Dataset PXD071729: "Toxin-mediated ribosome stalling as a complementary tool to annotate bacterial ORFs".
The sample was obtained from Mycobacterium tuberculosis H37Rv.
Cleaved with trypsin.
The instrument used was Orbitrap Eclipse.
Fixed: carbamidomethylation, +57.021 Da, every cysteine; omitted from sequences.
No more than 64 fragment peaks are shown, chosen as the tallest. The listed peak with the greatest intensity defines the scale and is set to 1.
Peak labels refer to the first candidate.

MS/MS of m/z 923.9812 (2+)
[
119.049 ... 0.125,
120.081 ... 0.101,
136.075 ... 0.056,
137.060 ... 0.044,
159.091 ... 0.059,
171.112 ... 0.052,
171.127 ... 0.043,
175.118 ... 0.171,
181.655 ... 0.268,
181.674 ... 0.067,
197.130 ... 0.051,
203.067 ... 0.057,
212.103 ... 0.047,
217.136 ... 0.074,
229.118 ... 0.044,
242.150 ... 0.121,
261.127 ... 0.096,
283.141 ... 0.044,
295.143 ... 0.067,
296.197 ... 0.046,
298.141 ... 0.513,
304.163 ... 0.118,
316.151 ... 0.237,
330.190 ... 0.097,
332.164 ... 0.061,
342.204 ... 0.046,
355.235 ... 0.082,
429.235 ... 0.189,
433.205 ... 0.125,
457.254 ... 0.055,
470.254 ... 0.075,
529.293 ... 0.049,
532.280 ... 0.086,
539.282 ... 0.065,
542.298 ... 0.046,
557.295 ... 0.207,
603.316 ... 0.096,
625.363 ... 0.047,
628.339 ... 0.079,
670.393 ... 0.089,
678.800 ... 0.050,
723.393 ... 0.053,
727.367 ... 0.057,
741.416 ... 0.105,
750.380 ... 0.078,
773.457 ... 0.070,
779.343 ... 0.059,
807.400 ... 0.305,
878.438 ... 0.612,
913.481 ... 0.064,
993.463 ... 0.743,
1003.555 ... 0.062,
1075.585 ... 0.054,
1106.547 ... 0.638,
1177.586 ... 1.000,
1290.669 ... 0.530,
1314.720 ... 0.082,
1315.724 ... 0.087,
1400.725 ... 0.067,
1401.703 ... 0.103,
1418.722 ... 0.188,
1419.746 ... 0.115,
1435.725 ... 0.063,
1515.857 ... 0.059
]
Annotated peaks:
120.081  imm. F
171.112  AV internal
175.118  y1
203.067  b2
229.118  ID internal
242.150  LQ internal
298.141  b3-H2O
304.163  y2
316.151  b3
355.235  LLQ internal
429.235  b4
433.205  y3
539.282  b5-H2O
557.295  b5
603.316  y5
741.416  b7
750.380  y6
807.400  y7
878.438  y8
993.463  y9
1106.547  y10
1177.586  y11
1290.669  y12
1400.725  y13-H2O
1401.703  y13-NH3
1418.722  y13
Plausible peptides: {"DSLLQLAIDAGFAVEER": "99%"}
Elemental formula: C81H131N21O28; Calculated monoisotopic mass: 1845.9472 Da; Error: +0.3 ppm; Cleavages seen: 14 of 16; Taxon: Mycobacterium tuberculosis; Measured neutral mass: 1845.948 Da; Stretches of unproven order: D1-S2, A13-V14
Likely also present: M[+15.9949]LASLIEEAVTIGDLVR [z=2] - b2 261.127, b3 332.164, b5 532.280, y7 773.457, y12 1314.720